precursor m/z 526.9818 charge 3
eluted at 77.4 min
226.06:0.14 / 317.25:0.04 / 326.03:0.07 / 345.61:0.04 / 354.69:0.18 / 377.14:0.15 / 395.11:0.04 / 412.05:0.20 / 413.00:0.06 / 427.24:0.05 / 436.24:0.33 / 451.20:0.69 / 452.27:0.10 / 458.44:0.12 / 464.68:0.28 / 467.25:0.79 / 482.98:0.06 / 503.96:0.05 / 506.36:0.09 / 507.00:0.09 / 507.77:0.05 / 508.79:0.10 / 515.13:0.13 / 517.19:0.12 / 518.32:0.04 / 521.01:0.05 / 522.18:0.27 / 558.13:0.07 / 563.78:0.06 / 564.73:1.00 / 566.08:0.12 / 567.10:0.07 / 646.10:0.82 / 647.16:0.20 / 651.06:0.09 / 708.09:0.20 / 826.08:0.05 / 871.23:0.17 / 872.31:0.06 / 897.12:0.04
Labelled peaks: 226.06 y1++ | 326.03 y3++ | 345.61 y4-H2O++ | 354.69 y4++ | 427.24 b5-H2O++ | 436.24 b5++ | 451.20 y1 | 452.27 y1 isotope | 464.68 b6++ | 467.25 y6++ | 517.19 b2 | 518.32 b2 isotope | 522.18 y2 | 564.73 b8++ | 646.10 b3 | 647.16 b3 isotope | 651.06 y3 | 708.09 y4 | 871.23 b5 | 872.31 b5 isotope
Peptide call: [+304.2071]-LVEPQGEAK[+304.2071]
ID confidence: 0.99
Lower-ranked matches: none close
Mods: a TMTpro tag on the N-terminus and a TMTpro tag on K9; Molecular formula: C58[13C]14H121N13[15N]4O21; Explained intensity: 77%; Cleavages seen: 6 of 8; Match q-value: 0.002; Precursor neutral mass: 1577.924 Da

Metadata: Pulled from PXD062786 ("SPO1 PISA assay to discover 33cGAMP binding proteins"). The sample was taken from Bacillus phage SPO1. The study asks which proteins in Bacillus phage SPO1-infected cell lysate bind the bacterial immune signal 3′3′-cGAMP, as part of discovering the anti-CBASS protein Acb4. Lysates were incubated with buffer, 3′3′-cGAMP or 3′3′-cGG, heated across a temperature gradient, and the soluble proteins were compared by TMT-multiplexed proteome integral solubility alteration (PISA) proteomics. Conditions of this sample: material: phage-infected cell lysate; extract: soluble protein after heat treatment (PISA); multiplexed conditions: buffer control, 3′3′-cGAMP 200 µM, 3′3′-cGG 200 µM; heat gradient 48–58 °C. Protease used: trypsin. The fragmentation method was CID, and the measurements were made on Orbitrap Eclipse. Fragment tolerance: 0.5 m/z.